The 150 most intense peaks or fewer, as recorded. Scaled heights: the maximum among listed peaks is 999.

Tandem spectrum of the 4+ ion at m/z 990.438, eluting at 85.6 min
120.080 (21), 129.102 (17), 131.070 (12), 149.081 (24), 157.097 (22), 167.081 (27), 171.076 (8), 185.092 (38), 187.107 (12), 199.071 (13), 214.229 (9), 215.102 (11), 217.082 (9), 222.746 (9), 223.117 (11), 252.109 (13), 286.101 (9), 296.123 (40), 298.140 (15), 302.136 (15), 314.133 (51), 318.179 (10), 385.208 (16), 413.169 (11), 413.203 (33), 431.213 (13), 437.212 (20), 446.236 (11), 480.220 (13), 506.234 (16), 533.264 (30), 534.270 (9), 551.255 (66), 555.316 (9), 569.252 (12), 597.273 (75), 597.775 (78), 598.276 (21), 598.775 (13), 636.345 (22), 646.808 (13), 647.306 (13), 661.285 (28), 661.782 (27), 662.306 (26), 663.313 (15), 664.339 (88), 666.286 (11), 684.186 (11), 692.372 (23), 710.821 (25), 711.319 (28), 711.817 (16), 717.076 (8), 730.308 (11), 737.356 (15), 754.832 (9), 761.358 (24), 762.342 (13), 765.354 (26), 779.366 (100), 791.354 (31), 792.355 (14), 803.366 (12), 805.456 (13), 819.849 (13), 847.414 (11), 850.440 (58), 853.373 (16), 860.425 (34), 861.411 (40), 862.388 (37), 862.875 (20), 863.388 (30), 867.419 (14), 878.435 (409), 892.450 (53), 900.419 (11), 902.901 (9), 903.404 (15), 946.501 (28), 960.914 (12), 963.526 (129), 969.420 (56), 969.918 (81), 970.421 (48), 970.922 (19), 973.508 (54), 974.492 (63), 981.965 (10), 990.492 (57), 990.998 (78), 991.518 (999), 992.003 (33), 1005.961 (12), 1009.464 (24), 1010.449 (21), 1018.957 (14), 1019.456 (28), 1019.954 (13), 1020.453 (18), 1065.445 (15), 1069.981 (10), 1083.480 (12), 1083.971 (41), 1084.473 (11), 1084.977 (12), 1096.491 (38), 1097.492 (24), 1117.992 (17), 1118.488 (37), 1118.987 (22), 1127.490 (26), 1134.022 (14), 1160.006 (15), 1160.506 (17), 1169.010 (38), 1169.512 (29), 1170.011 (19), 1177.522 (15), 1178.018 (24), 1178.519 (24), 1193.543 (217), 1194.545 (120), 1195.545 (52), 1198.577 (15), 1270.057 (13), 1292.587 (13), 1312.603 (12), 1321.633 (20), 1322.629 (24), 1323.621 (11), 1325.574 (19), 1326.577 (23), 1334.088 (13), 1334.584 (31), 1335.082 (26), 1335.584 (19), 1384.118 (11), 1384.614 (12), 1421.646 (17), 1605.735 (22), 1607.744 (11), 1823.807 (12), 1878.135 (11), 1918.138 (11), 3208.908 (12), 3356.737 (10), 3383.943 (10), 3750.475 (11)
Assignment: KGNRVDDDEYEVSESVDVESTPSEVPSFAEESGAGNK
Probability: 90%
Modified residues: none
Chemical formula: C164H252N44O70
Bond coverage: 20 of 36
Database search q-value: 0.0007
Observed mass: 3957.723 Da
Order not fixed by the main ion series: K1-D8, E9-Y10, S13-D17, S20-T21, G33-A34, G35-K37
Fragment matches: 120.080 -> imm F | 129.102 -> y(1)-H2O | 296.123 -> internal PSE-H2O | 302.136 -> internal SVD | 314.133 -> internal PSE | 318.179 -> y(3) | 413.203 -> internal PSEV | 446.236 -> y(5) | 506.234 -> b(9)-H2O²⁺ | 533.264 -> y(6) | 534.270 -> y(6) 13C | 597.273 -> y(12)²⁺ | 597.775 -> y(12)²⁺ 13C | 598.276 -> y(12)²⁺ 13C2 | 598.775 -> y(12)²⁺ 13C3 | 646.808 -> y(13)²⁺ | 647.306 -> y(13)²⁺ 13C | 661.285 -> b(11)²⁺ | 661.782 -> b(11)²⁺ 13C | 662.306 -> y(7) | 663.313 -> y(7) 13C | 710.821 -> b(12)²⁺ | 711.319 -> y(14)²⁺ | 711.817 -> y(14)²⁺ 13C | 754.832 -> y(15)²⁺ | 791.354 -> y(8) | 792.355 -> y(8) 13C | 803.366 -> y(16)²⁺ | 853.373 -> b(15)-H2O²⁺ | 862.388 -> y(9) | 863.388 -> y(9) 13C | 900.419 -> b(8) | 902.901 -> b(16)-H2O²⁺ | 903.404 -> b(16)-NH3²⁺ | 960.914 -> b(17)-NH3²⁺ | 969.420 -> b(17)²⁺ | 969.918 -> b(17)²⁺ 13C | 970.421 -> b(17)²⁺ 13C2 | 970.922 -> b(17)²⁺ 13C3 | 1009.464 -> y(10) | 1010.449 -> b(18)-NH3²⁺ | 1018.957 -> b(18)²⁺ | 1019.456 -> b(18)²⁺ 13C | 1019.954 -> b(18)²⁺ 13C2 | 1020.453 -> b(18)²⁺ 13C3 | 1083.480 -> b(19)²⁺ | 1096.491 -> y(11) | 1097.492 -> y(11) 13C | 1117.992 -> b(20)-H2O²⁺ | 1118.488 -> b(20)-NH3²⁺ | 1118.987 -> b(20)-NH3²⁺ 13C | 1169.010 -> b(21)-NH3²⁺ | 1169.512 -> b(21)-NH3²⁺ 13C | 1170.011 -> b(21)-NH3²⁺ 13C2 | 1177.522 -> b(21)²⁺ | 1178.018 -> b(21)²⁺ 13C | 1178.519 -> b(21)²⁺ 13C2 | 1193.543 -> y(12) | 1194.545 -> y(12) 13C | 1195.545 -> y(12) 13C2 | 1270.057 -> y(25)²⁺ | 1292.587 -> y(13) | 1325.574 -> b(24)-NH3²⁺ | 1334.088 -> b(24)²⁺ | 1334.584 -> b(24)²⁺ 13C | 1335.082 -> b(24)²⁺ 13C2 | 1335.584 -> b(24)²⁺ 13C3 | 1384.118 -> y(27)²⁺ | 1384.614 -> y(27)²⁺ 13C | 1421.646 -> y(14) | 1605.735 -> y(16)

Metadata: Taxonomy: Marchantia polymorpha. Proteins were subjected to digestion with trypsin. Mass spectrometer: Orbitrap Exploris 480. Fragmentation method: HCD.